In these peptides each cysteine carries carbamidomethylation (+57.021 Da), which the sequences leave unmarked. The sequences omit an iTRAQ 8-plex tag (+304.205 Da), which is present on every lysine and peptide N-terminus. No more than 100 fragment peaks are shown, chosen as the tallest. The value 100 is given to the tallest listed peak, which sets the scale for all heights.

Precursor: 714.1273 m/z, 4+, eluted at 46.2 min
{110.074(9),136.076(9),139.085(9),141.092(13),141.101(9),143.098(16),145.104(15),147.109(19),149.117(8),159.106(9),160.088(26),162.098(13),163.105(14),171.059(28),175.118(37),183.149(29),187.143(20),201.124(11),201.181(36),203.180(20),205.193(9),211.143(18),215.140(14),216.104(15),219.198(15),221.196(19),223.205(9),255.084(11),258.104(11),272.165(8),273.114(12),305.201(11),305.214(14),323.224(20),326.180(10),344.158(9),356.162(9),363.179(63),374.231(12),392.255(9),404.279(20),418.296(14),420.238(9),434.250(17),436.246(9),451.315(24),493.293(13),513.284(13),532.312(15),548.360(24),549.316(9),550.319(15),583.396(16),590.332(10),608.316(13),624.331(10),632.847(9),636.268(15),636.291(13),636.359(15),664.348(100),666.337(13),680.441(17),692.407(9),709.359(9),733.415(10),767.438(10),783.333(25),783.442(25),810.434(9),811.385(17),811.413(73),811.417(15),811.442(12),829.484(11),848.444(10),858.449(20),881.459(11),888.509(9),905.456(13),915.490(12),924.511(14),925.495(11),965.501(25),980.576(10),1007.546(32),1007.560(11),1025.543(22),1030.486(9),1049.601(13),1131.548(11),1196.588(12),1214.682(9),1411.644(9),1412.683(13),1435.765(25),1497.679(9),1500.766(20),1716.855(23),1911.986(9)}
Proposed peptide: STGNFLTLSQAVDKFSADGMR (confident, 99%)
Modifications: only the fixed ones | Chemical formula: C110[13C]14H201N33[15N]2O39S | Theoretical neutral mass: 2852.4952 Da | Share of listed intensity explained: 29% | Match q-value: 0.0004 | Species: Mus musculus | Stretches of unproven order: S1-T2, S9-Q10, A11-D13, S16-D18, G19-M20
Marked peaks:
  175.118 y1+
  363.179 y3+
  636.268 y6+
  783.333 y7+
  608.316 y8++
  1500.766 y11+
  858.449 y13++
  965.501 y15++
  493.293 b2+
  550.319 b3+
  664.348 b4+
  811.417 b5+
  924.511 b6+
  1025.543 b7+
  1412.683 y10-NH3+
  1911.986 y15-H2O+
  532.312 b3-H2O+
  1007.546 b7-H2O+
  636.359 a4+

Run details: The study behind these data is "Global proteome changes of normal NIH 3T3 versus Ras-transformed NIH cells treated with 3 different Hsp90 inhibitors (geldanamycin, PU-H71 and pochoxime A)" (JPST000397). Organism(s): Mus musculus. Sample conditions: material: cultured fibroblast cells; time: 24 h treatment; medium: DMEM with 10% fetal bovine serum; mixed in run: normal NIH-3T3 and Ras-transformed NIH-3T3 cells treated with vehicle (DMSO), geldanamycin, PU-H71 or pochoxime A. Protease for the digest: trypsin. Measured on TripleTOF 5600.